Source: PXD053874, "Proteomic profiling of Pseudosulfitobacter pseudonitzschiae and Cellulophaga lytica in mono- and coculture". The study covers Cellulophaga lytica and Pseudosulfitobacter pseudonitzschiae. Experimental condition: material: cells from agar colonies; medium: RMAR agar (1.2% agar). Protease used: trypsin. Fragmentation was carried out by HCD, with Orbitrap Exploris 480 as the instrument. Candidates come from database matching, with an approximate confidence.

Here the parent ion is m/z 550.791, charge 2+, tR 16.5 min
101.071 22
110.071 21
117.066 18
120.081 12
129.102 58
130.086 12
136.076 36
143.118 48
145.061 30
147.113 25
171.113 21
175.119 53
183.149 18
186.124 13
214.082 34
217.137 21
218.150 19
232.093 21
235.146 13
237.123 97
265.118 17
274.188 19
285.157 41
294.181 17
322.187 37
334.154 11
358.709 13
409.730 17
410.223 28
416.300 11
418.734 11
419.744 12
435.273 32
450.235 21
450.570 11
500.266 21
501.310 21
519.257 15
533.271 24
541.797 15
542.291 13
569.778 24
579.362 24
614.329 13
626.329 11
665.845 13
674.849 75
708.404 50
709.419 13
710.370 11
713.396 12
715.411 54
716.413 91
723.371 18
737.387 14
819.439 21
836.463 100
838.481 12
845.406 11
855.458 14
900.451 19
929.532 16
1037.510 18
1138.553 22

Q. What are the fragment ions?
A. 175.12 y1, 416.30 y3, 579.36 y4, 708.40 y5, 836.46 y6, 418.73 y6++, 500.27 y7++, 265.12 b2, 819.44 y6-NH3, 409.73 y6-H2O++, 410.22 y6-NH3++, 237.12 a2, 101.07 Q immonium, 136.08 Y immonium

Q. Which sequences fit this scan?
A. TYQEYLKR
Estimated confidence: very high, 99%
Alternative assignments: none in contention
Likely interfering peptide: SGSAPITHYDAEKFK [z=3] - 145.06 b2, 147.11 y1, 232.09 b3, 294.18 y2, 737.39 y6, 900.45 y7, 1037.51 y8, 1138.55 y9